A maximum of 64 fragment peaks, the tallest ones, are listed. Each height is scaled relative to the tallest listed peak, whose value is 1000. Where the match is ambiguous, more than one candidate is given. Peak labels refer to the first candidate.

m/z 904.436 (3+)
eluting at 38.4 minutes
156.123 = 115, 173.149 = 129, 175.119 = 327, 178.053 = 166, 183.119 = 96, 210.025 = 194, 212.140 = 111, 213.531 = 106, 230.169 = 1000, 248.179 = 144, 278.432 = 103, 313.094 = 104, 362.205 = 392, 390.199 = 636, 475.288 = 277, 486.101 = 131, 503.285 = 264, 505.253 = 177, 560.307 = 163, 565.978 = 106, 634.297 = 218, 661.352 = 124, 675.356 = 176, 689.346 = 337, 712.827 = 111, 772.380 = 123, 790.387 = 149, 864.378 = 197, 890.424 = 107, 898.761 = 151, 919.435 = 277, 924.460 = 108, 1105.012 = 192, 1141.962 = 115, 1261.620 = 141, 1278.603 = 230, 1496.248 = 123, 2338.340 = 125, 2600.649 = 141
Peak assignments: 175.119 -> y1 +R | 505.253 -> y4 +VC(+57.02)A | 634.297 -> y5 +E | 864.378 -> y7 +TE | 675.356 -> y10(2+) +AGK(+229.16) | 1105.012 -> y18(2+) | 390.199 -> b1 +(+229.16)-C(+57.02) | 503.285 -> b2 +I | 560.307 -> b3 +G | 689.346 -> b4 +E | 790.387 -> b5 +T | 919.435 -> b6 +E | 924.460 -> b13(2+) | 772.380 -> b5-18 | 362.205 -> a1 | 475.288 -> a2 | 661.352 -> a4 | 898.761 -> p-17(3+) | 230.169 -> cleaved tag
Interpretation: (+229.16)-C(+57.02)IGETEAENEAGK(+229.16)TEEVC(+57.02)AR
Conf.: 99%
Could also be: none
Modifications: a TMT 6/10/11-plex tag on the N-terminus, carbamidomethylation on C1, a TMT 6/10/11-plex tag on K13 and carbamidomethylation on C18
Theoretical neutral mass: 2710.2944 Da
Intensity explained: 67%
Peptide ends: one end was not made by the enzyme
Residues whose order the peaks leave open: A7-E10, A11-K13, T14-E15, V17-A19

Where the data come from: The peptides come from proteins digested with trypsin.